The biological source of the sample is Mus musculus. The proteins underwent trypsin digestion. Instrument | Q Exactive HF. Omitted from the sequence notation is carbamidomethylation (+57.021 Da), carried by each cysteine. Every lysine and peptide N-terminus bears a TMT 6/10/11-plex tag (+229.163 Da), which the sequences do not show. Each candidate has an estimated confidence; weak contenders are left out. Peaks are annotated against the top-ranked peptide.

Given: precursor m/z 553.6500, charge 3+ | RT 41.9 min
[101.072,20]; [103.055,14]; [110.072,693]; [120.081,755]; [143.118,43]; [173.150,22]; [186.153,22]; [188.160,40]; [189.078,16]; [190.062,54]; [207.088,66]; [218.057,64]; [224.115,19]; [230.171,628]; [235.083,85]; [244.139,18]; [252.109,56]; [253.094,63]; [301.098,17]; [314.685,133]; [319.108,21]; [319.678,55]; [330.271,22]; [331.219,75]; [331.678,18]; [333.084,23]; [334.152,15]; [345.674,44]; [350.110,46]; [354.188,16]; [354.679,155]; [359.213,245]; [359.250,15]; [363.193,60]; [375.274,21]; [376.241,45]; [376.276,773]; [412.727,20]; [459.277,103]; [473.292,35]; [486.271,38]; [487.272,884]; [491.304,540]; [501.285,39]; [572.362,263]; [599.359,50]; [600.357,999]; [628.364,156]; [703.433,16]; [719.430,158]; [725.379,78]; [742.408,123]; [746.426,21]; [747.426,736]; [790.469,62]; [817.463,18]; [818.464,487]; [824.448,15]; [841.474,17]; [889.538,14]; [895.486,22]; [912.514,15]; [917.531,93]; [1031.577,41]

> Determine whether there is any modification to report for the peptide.
None.

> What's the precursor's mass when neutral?
(m/z − 1.00728) × 3 = 1657.928 Da.

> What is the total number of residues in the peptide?
It has 10 residues.

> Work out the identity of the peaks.
101.072  imm Q
110.072  imm H
120.081  imm F
224.115  int. NH-CO
230.171  whole tag
252.109  int. NH
253.094  int. HD
314.685  y3 2+
331.219  a1
359.213  b1
359.250  y1-NH3
363.193  y4-NH3 2+
376.276  y1
412.727  y5-NH3 2+
459.277  a2
473.292  y2-H2O
487.272  b2
491.304  y2
572.362  a3
600.357  b3
628.364  y3
719.430  a4
725.379  y4-NH3
742.408  y4
747.426  b4
790.469  a5
818.464  b5
824.448  y5-NH3
841.474  y5
889.538  a6
895.486  y6-NH3
912.514  y6
917.531  b6
1031.577  b7

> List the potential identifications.
EQLFAVNHDK, 99%

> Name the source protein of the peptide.
Presequence protease, mitochondrial (Pitrm1, Q8K411), residues 990 to 999.